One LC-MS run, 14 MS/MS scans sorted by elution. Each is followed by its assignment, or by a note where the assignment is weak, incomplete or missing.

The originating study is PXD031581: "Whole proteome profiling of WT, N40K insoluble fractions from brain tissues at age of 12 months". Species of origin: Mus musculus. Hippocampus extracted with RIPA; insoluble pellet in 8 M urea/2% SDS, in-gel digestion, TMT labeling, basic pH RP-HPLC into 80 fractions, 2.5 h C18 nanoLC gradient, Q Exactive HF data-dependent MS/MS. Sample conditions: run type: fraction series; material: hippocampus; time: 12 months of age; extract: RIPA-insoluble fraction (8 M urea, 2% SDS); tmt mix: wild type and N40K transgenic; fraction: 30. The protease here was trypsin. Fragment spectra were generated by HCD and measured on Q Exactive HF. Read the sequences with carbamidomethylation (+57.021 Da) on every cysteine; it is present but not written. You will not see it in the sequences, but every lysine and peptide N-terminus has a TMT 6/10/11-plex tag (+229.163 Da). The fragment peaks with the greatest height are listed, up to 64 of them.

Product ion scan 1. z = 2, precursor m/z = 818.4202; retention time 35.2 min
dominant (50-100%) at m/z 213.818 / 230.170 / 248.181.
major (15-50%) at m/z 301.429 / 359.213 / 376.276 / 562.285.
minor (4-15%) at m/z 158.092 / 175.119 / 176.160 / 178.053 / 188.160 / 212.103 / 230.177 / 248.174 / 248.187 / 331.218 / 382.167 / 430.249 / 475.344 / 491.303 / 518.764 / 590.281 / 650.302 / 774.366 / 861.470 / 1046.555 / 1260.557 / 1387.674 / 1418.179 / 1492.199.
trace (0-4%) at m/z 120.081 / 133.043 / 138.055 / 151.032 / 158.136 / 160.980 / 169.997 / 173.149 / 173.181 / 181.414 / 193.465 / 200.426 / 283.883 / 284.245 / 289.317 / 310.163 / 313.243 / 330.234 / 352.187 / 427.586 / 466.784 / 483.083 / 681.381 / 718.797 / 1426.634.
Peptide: EACPSPCLDK via the M+1 peak
Est. probability: 99%
Next best: none
Ions assigned:
  133.043 C(cam) immonium
  230.170 whole tag
  331.218 a(1)+
  359.213 b(1)+
  376.276 y(1)+
  430.249 b(2)+
  491.303 y(2)+
  562.285 a(3)+
  590.281 b(3)+
  774.366 b(5)+
  861.470 y(5)+

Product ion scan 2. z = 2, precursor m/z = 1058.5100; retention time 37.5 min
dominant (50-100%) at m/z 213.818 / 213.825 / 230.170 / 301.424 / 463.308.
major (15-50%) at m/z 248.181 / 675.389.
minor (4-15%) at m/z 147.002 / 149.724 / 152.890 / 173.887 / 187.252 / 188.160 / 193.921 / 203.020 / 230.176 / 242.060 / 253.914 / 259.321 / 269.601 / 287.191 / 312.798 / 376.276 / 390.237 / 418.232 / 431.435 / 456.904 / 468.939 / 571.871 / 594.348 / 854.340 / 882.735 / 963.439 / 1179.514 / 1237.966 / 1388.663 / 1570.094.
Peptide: GMTNQSDTDNFPDSK via the M+1 peak
Est. probability: 99%
Next best: none
Ions assigned:
  230.170 whole tag
  287.191 b(1)+
  376.276 y(1)+
  390.237 a(2)+
  418.232 b(2)+
  463.308 y(2)+
  675.389 y(4)+
  963.439 b(7)+
  1179.514 b(9)+

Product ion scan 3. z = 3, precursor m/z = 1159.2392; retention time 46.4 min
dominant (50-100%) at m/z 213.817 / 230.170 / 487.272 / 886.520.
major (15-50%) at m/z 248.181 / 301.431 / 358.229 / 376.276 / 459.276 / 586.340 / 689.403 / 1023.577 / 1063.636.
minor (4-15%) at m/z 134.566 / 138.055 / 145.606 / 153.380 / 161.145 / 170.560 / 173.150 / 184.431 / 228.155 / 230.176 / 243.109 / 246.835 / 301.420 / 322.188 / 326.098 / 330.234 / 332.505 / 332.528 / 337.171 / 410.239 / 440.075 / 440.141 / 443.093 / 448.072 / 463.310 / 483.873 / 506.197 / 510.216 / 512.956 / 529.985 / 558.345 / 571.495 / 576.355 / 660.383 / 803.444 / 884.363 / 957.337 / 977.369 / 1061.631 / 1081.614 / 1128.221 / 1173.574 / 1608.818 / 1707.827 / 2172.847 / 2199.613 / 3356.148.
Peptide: QEVPM(ox)CTDSESKPEVSQYTNPESK via the M+2 peak
Est. probability: 45%
Next best: QEVPM(ox)CTDSESKPEVSQ(deam)YTNPESK via the M+1 peak (25%); QEVP(ox)MCTDSESKPEVSQYTNPESK via the M+2 peak (10%); QEVPMCTDSESKP(ox)EVSQYTNPESK via the M+2 peak (5%)
Ions assigned (first sequence):
  230.170 whole tag
  330.234 a(1)+
  358.229 b(1)+
  376.276 y(1)+
  459.276 a(2)+
  463.310 y(2)+
  487.272 b(2)+
  558.345 a(3)+
  586.340 b(3)+
  689.403 y(4)+
  803.444 y(5)+

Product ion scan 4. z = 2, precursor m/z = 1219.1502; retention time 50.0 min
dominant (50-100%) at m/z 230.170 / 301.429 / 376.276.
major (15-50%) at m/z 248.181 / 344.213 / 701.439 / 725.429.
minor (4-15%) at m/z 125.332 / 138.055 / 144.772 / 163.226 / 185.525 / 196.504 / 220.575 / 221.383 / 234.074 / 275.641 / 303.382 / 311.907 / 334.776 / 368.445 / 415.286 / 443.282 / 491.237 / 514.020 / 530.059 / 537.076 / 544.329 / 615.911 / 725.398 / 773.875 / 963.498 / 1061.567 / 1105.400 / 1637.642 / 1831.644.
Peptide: NVTSTTEVSVQSGSEPLDK via the M+1 peak
Est. probability: 90%
Next best: none
Ions assigned:
  230.170 whole tag
  344.213 b(1)+
  376.276 y(1)+
  415.286 a(2)+
  443.282 b(2)+
  544.329 b(3)+
  701.439 y(4)+
  1061.567 b(8)+

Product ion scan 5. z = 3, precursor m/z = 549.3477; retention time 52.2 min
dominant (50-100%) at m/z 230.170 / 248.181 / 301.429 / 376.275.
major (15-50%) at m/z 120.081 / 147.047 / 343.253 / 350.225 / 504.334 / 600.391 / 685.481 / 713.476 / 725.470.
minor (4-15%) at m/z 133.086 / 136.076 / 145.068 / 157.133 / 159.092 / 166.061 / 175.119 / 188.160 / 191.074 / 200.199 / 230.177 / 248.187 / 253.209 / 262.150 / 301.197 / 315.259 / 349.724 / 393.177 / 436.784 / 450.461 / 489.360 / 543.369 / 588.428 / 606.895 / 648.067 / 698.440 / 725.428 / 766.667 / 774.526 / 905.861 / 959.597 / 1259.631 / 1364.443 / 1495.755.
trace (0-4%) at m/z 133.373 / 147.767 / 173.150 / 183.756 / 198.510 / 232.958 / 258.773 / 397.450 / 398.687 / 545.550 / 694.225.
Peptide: LISGIHPPPQK via the M+1 peak
Est. probability: 99%
Next best: none
Ions assigned:
  230.170 whole tag
  301.197 y(3)++
  315.259 a(1)+
  343.253 b(1)+
  349.724 y(4)++
  350.225 y(4)++ M+1
  376.275 y(1)+
  504.334 y(2)+
  543.369 b(3)+
  600.391 b(4)+
  685.481 a(5)+
  698.440 y(4)+
  713.476 b(5)+

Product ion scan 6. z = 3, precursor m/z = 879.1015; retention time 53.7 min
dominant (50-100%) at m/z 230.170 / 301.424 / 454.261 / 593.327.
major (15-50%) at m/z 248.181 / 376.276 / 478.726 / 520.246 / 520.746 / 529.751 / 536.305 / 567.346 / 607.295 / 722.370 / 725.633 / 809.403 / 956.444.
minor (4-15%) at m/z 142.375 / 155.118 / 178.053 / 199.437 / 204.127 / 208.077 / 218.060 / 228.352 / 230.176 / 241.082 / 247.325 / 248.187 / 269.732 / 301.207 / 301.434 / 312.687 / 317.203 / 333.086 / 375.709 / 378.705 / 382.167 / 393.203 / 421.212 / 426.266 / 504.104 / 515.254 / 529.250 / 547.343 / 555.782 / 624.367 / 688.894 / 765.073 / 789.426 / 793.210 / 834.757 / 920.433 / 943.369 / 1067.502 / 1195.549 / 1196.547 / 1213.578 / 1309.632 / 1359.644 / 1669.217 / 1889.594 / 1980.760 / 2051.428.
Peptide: SHLGCGDTVGLIEEQSEGCK via the M+1 peak
Est. probability: 85%
Next best: none
Ions assigned:
  218.060 int GC
  230.170 whole tag
  312.687 b(4)++
  317.203 b(1)+
  333.086 int CGD
  376.276 y(1)+
  421.212 b(6)++
  426.266 a(2)+
  454.261 b(2)+
  478.726 b(7)++
  520.246 b(8)-H2O++
  520.746 b(8)-H2O++ M+1
  529.250 b(8)++
  529.751 b(8)++ M+1
  536.305 y(2)+
  567.346 b(3)+
  593.327 y(3)+
  607.295 b(10)++
  624.367 b(4)+
  722.370 y(4)+
  809.403 y(5)+
  920.433 y(6)-NH3+
  956.444 b(7)+
  1195.549 y(8)+
  1196.547 y(8)+ M+1
  1213.578 b(10)+

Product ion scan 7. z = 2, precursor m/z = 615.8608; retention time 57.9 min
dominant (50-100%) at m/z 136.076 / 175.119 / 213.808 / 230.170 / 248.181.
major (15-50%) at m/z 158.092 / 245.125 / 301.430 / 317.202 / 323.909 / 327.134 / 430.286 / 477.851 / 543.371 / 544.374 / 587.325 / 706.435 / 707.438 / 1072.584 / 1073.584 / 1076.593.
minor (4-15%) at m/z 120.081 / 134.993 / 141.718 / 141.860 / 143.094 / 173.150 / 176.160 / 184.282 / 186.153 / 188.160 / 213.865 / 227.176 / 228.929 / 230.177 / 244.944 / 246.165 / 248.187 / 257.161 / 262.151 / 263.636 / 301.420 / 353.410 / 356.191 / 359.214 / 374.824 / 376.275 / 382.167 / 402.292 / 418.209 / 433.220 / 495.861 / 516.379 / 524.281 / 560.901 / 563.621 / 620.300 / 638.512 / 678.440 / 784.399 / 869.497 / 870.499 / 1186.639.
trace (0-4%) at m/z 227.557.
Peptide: SIIYYVSR via the M+1 peak
Est. probability: 99%
Next best: none
Ions assigned:
  136.076 Y immonium
  158.092 y(1)-NH3+
  175.119 y(1)+
  230.170 whole tag
  245.125 y(2)-NH3+
  262.151 y(2)+
  317.202 b(1)+
  402.292 a(2)+
  430.286 b(2)+
  524.281 y(4)+
  543.371 b(3)+
  544.374 b(3)+ M+1
  678.440 a(4)+
  706.435 b(4)+
  707.438 b(4)+ M+1
  869.497 b(5)+
  870.499 b(5)+ M+1

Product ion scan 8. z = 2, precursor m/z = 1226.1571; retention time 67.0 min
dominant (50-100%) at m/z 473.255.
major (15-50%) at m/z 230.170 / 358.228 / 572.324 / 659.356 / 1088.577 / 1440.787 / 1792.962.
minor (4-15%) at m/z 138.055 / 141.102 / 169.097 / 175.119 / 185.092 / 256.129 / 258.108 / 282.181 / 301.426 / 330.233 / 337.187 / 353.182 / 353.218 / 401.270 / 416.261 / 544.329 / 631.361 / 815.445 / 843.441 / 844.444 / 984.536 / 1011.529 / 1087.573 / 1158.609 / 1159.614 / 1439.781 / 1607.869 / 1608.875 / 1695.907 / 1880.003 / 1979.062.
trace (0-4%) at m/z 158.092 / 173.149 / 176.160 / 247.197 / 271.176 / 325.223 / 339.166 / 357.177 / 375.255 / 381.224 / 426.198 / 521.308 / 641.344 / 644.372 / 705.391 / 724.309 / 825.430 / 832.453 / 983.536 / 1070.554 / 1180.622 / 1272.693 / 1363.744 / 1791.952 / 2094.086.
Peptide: QDVSPSPAPALAPASTSVEQLR via the M+1 peak
Est. probability: 99%
Next best: none
Ions assigned:
  141.102 int PA-CO
  158.092 y(1)-NH3+
  169.097 int PA
  175.119 y(1)+
  185.092 int SP
  230.170 whole tag
  256.129 int SPA
  258.108 int EQ
  271.176 y(2)-NH3+
  282.181 int PAL
  330.233 a(1)+
  337.187 int PAPA
  339.166 int VEQ-H2O
  353.182 int PSPA
  353.218 int APAL
  357.177 int VEQ
  358.228 b(1)+
  416.261 y(3)+
  473.255 b(2)+
  521.308 int PAPALA
  544.329 a(3)+
  572.324 b(3)+
  631.361 a(4)+
  641.344 b(4)-H2O+
  644.372 y(5)+
  659.356 b(4)+
  815.445 a(6)+
  825.430 b(6)-H2O+
  832.453 y(7)+
  843.441 b(6)+
  844.444 b(6)+ M+1
  983.536 a(8)+
  984.536 a(8)+ M+1
  1011.529 b(8)+
  1070.554 y(10)-NH3+
  1087.573 y(10)+
  1088.577 y(10)+ M+1
  1158.609 y(11)+
  1159.614 y(11)+ M+1
  1363.744 b(12)+
  1439.781 y(14)+
  1440.787 y(14)+ M+1
  1607.869 y(16)+
  1608.875 y(16)+ M+1
  1791.952 y(18)+
  1792.962 y(18)+ M+1

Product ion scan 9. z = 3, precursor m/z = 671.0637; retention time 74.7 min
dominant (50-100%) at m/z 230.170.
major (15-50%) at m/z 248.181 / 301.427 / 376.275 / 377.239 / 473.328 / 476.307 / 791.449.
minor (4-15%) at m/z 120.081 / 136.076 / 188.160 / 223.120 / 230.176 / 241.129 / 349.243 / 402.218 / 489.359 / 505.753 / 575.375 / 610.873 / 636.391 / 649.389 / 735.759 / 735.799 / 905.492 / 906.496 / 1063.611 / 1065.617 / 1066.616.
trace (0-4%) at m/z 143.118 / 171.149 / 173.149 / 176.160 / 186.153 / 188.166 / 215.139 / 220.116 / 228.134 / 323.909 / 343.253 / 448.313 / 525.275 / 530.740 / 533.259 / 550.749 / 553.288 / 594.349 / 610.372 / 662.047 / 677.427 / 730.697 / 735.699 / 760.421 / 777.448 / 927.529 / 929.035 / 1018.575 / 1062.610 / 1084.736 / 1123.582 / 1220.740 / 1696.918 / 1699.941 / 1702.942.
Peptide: FVVTDGGITRVYPK via the M+1 peak
Est. probability: 99%
Next best: none
Ions assigned:
  120.081 F immonium
  136.076 Y immonium
  228.134 int GGI
  230.170 whole tag
  349.243 a(1)+
  376.275 y(1)+
  377.239 b(1)+
  448.313 a(2)+
  473.328 y(2)+
  476.307 b(2)+
  575.375 b(3)+
  610.372 y(9)++
  610.873 y(9)++ M+1
  636.391 y(3)+
  760.421 b(12)-H2O++
  791.449 b(5)+
  905.492 b(7)+
  906.496 b(7)+ M+1
  1018.575 b(8)+

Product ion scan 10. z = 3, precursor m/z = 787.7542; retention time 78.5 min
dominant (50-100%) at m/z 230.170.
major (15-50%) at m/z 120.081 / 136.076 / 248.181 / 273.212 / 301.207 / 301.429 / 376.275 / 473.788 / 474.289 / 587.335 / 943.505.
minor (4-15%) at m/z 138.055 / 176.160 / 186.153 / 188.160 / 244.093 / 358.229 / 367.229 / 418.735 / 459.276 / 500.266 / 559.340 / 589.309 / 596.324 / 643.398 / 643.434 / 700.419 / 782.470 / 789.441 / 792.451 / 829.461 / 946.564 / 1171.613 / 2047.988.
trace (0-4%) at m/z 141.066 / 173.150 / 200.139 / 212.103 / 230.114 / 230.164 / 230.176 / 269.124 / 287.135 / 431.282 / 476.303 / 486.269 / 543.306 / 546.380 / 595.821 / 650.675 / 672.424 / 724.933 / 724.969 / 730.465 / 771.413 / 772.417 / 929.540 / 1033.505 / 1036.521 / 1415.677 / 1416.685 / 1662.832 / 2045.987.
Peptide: AGTQIENIDEDFRD(-h2o)GLK
Est. probability: 90%
Next best: none
Ions assigned:
  120.081 F immonium
  230.170 whole tag
  269.124 int GTQ-H2O
  273.212 a(1)+
  287.135 int GTQ
  301.207 b(1)+
  358.229 b(2)+
  376.275 y(1)+
  431.282 a(3)+
  459.276 b(3)+
  473.788 y(6)++
  546.380 y(3)+
  559.340 a(4)+
  587.335 b(4)+
  595.821 y(8)++
  643.398 y(4)+
  672.424 a(5)+
  700.419 b(5)+
  782.470 y(5)-NH3+
  829.461 b(6)+
  929.540 y(6)-NH3+
  943.505 b(7)+
  946.564 y(6)+
  1171.613 b(9)+
  1415.677 b(11)+
  1416.685 b(11)+ M+1

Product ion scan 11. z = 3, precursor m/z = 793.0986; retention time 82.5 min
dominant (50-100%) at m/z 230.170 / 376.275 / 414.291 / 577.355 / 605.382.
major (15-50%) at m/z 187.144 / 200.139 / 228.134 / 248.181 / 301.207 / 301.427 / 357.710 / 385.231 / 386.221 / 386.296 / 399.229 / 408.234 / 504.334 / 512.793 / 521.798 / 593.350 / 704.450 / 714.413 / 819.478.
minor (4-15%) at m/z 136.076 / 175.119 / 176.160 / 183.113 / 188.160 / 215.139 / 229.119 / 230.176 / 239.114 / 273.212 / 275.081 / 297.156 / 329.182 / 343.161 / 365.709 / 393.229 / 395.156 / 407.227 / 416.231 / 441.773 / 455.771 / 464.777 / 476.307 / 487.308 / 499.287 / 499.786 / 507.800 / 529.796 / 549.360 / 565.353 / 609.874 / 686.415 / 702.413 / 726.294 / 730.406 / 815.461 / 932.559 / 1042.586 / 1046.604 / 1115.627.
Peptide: unidentified

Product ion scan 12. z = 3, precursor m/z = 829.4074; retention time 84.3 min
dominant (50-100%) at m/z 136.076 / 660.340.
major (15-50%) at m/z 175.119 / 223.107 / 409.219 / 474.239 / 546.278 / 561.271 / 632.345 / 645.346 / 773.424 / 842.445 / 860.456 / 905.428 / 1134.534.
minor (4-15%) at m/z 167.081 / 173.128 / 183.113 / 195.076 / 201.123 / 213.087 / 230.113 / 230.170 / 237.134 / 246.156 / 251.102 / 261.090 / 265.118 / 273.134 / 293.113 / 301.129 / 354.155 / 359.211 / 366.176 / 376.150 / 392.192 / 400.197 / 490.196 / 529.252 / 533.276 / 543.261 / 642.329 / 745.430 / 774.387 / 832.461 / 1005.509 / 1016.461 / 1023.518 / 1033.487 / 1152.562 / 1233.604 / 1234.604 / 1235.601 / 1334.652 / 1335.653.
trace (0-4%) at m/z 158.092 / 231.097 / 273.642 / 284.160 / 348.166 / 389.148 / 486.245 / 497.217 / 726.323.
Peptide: EDSVLSYETVTQMEVHYAR
Est. probability: 99%
Next best: none
Ions assigned:
  136.076 Y immonium
  158.092 y(1)-NH3+
  173.128 int LS-CO
  175.119 y(1)+
  183.113 int LS-H2O
  201.123 int LS
  213.087 int ET-H2O
  223.107 int SY-CO
  230.113 int TQ
  230.170 whole tag
  231.097 int ET
  237.134 int VH
  246.156 y(2)+
  251.102 int SY
  261.090 int ME
  265.118 int YE-CO
  273.134 int HY-CO
  273.642 y(4)++
  293.113 int YE
  301.129 int HY
  348.166 int EVH-H2O
  359.211 b(1)+
  366.176 int EVH
  389.148 int QME
  392.192 y(3)-NH3+
  400.197 int VHY
  409.219 y(3)+
  474.239 b(2)+
  490.196 int TQME
  497.217 int MEVH
  529.252 y(4)-NH3+
  533.276 a(3)+
  543.261 b(3)-H2O+
  546.278 y(4)+
  561.271 b(3)+
  632.345 a(4)+
  642.329 b(4)-H2O+
  645.346 y(5)+
  660.340 b(4)+
  745.430 a(5)+
  773.424 b(5)+
  774.387 y(6)+
  832.461 a(6)+
  842.445 b(6)-H2O+
  860.456 b(6)+
  905.428 y(7)+
  1005.509 b(7)-H2O+
  1016.461 y(8)-NH3+
  1023.518 b(7)+
  1033.487 y(8)+
  1134.534 y(9)+
  1152.562 b(8)+
  1233.604 y(10)+
  1234.604 y(10)+ M+1
  1235.601 b(9)-H2O+
  1334.652 y(11)+
  1335.653 y(11)+ M+1

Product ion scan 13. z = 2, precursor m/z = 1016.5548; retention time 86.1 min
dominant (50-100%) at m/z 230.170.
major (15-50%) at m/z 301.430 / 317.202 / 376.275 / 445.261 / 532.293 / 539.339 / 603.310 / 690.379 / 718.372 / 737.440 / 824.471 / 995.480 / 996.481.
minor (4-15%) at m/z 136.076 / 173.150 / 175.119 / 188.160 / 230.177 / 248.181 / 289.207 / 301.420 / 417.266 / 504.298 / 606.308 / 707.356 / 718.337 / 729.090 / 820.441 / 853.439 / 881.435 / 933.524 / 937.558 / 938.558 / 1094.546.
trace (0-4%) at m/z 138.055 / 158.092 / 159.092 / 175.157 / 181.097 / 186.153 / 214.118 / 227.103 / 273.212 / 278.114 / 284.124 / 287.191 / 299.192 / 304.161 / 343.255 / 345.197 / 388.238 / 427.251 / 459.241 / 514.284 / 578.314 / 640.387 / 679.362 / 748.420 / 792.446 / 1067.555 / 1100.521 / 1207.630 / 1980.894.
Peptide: SQSWYNVLSPTYK via the M+1 peak
Est. probability: 99%
Next best: none
Ions assigned:
  136.076 Y immonium
  159.092 W immonium
  214.118 int NV
  230.170 whole tag
  278.114 int YN
  289.207 a(1)+
  317.202 b(1)+
  376.275 y(1)+
  417.266 a(2)+
  427.251 b(2)-H2O+
  445.261 b(2)+
  504.298 a(3)+
  514.284 b(3)-H2O+
  532.293 b(3)+
  539.339 y(2)+
  640.387 y(3)+
  690.379 a(4)+
  718.372 b(4)+
  737.440 y(4)+
  824.471 y(5)+
  853.439 a(5)+
  881.435 b(5)+
  937.558 y(6)+
  938.558 y(6)+ M+1
  995.480 b(6)+
  996.481 b(6)+ M+1
  1094.546 b(7)+
  1207.630 b(8)+

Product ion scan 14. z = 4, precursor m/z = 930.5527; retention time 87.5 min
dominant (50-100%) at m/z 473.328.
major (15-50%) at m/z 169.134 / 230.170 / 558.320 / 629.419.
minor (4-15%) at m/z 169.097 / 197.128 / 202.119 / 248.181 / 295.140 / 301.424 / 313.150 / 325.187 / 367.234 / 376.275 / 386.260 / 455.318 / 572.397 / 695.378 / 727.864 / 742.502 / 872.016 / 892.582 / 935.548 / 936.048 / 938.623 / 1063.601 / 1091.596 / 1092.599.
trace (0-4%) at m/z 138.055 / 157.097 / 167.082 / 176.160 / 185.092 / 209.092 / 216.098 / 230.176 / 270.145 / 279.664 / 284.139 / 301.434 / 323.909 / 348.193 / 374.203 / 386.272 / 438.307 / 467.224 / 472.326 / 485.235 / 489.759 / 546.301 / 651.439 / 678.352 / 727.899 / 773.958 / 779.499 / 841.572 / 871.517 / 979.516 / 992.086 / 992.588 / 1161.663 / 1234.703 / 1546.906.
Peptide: RGDHPWIPKPVQIPATSQPSQPVLGVPK via the M+2 peak
Est. probability: 95%
Next best: none
Ions assigned:
  157.097 int GV
  167.082 int PS-H2O
  169.097 int PA
  169.134 int PV-CO
  185.092 int PS
  197.128 int PV
  216.098 int SQ
  230.170 whole tag
  270.145 int PAT
  279.664 b(3)++
  284.139 int PW
  295.140 int SQP-H2O
  313.150 int SQP
  325.187 int PVQ
  348.193 b(4)++
  367.234 int PVLG
  376.275 y(1)+
  386.272 b(1)+
  455.318 y(2)-H2O+
  473.328 y(2)+
  485.235 int PATSQ
  489.759 b(6)++
  546.301 b(7)++
  558.320 b(3)+
  572.397 y(3)+
  629.419 y(4)+
  651.439 int PKPV
  678.352 b(4)-NH3+
  695.378 b(4)+
  742.502 y(5)+
  779.499 int PKPVQ
  841.572 y(6)+
  871.517 b(11)++
  872.016 b(11)++ M+1
  892.582 int PKPVQI
  935.548 b(12)++
  936.048 b(12)++ M+1
  938.623 y(7)+
  992.086 b(13)++
  992.588 b(13)++ M+1
  1063.601 a(7)+
  1091.596 b(7)+
  1092.599 b(7)+ M+1
  1161.663 b(17)-NH3++